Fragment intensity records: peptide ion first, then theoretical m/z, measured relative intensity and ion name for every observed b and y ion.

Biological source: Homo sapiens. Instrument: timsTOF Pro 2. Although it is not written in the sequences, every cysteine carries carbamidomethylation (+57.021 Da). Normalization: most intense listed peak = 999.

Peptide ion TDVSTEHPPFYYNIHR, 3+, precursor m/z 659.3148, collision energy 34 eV
217.0819 778 b2
425.2619 136 y3
539.3049 278 y4
555.2800 307 y8++
556.2563 437 b10++
603.8063 556 y9++
637.7880 471 b11++
672.3358 227 y10++
702.3682 233 y5
736.8571 749 y11++
770.3315 318 b7
787.3810 494 y12++
830.8970 999 y13++
865.4315 261 y6
867.3843 307 b8
880.4312 755 y14++
937.9446 449 y15++
1012.4999 57 y7
1109.5527 329 y8
1111.5055 261 b10
1206.6055 142 y9

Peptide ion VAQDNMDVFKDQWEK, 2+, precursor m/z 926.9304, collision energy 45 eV
276.1554 465 y2
414.1983 534 b4
528.2413 790 b5
590.2933 999 y4
659.2817 732 b6
705.3203 639 y5
774.3087 697 b7
833.4152 244 y6
873.3771 743 b8
980.4836 825 y7
1079.5520 662 y8
1194.5790 337 y9
1263.5674 662 b11
1325.6195 546 y10
1391.6260 221 b12
1439.6624 720 y11
1554.6893 244 y12
1577.7053 569 b13

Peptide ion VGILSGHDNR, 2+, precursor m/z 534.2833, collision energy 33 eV
270.1812 305 b3
289.1619 336 y2
404.1888 175 y3
541.2477 317 y4
598.2692 553 y5
664.3777 240 b7
685.3012 999 y6
779.4046 214 b8
798.3853 682 y7
911.4694 156 y8
968.4908 309 y9

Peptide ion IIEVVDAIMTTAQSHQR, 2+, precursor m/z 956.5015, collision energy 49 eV
356.2180 782 b3
455.2864 608 b4
527.2685 684 y4
554.3548 847 b5
655.3270 803 y5
669.3818 825 b6
726.3641 348 y6
740.4189 554 b7
827.4119 739 y7
853.5029 532 b8
928.4595 684 y8
984.5435 282 b9
1059.5000 543 y9
1085.5911 869 b10
1172.5841 608 y10
1243.6212 576 y11
1358.6481 684 y12
1457.7166 999 y13

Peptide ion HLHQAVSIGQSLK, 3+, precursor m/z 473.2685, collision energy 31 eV
251.1503 503 b2
258.6375 681 b4++
294.1561 875 b5++
347.2289 635 y3
387.2063 829 b7++
388.2092 697 b3
443.7483 805 b8++
516.2678 488 b4
532.3090 798 y5
536.2883 736 b10++
587.3049 999 b5
645.3930 960 y6
686.3733 674 b6
732.4250 937 y7
773.4053 101 b7
831.4935 318 y8
902.5306 565 y9

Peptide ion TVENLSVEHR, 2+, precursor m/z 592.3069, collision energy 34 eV
312.1779 699 y2
441.2205 641 y3
444.2089 794 b4
540.2889 373 y4
557.2930 347 b5
627.3209 999 y5
740.4050 342 y6
854.4479 515 y7
983.4905 736 y8

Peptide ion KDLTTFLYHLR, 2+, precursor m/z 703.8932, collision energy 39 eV
357.2133 578 b3
425.2619 599 y3
458.2609 828 b4
588.3253 999 y4
701.4093 364 y5
819.4611 335 b7
848.4777 428 y6
949.5254 357 y7
1050.5731 364 y8
1119.5834 528 b9
1163.6571 378 y9
1278.6841 378 y10

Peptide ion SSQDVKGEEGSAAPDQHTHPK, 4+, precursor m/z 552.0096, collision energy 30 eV
244.1656 333 y2
418.1569 317 b4
480.2383 824 y8++
482.2722 262 y4
515.7569 809 y9++
551.2755 824 y10++
552.7438 571 b11++
594.7914 793 y11++
619.3311 246 y5
672.3073 777 b14++
687.8235 611 y13++
780.8555 460 y15++
831.3843 595 b8
844.9030 999 y16++
862.4166 507 y7
959.4694 285 y8
960.4269 682 b9
1017.4484 262 b10
1030.5065 738 y9
1101.5436 531 y10
1246.5546 539 b13